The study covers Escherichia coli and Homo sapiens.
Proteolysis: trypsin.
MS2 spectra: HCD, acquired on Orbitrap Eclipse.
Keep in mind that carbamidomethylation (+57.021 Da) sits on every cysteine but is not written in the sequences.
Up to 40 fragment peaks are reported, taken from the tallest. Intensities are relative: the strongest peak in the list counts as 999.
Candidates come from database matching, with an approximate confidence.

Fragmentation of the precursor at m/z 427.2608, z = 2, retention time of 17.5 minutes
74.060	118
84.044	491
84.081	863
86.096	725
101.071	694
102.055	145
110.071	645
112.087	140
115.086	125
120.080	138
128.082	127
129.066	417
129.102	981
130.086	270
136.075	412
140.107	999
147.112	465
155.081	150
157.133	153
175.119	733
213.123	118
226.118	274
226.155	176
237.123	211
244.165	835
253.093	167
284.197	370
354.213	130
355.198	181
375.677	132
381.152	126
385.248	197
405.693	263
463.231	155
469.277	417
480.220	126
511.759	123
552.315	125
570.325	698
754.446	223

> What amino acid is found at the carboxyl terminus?
K, that is, lysine.

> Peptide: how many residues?
7 residues long.

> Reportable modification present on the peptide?
Yes, report propionylation on K2.

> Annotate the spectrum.
147.112 (y1); 244.165 (y2); 469.277 (y4); 570.325 (y5); 754.446 (y6); 284.197 (b2); 385.248 (b3); 129.102 (y1-H2O); 130.086 (y1-NH3); 226.155 (y2-H2O); 354.213 (y3-H2O); 355.198 (y3-NH3); 552.315 (y5-H2O); 74.060 (immonium T); 84.044 (immonium Q-NH3); 84.081 (immonium K-NH3); 101.071 (immonium Q)

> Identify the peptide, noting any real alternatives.
1) VK(prop)TPQPK: probable

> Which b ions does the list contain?
b2 and b3.

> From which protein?
Histone H1.3 (H1-3, P16402, Homo sapiens), residues 178 to 184.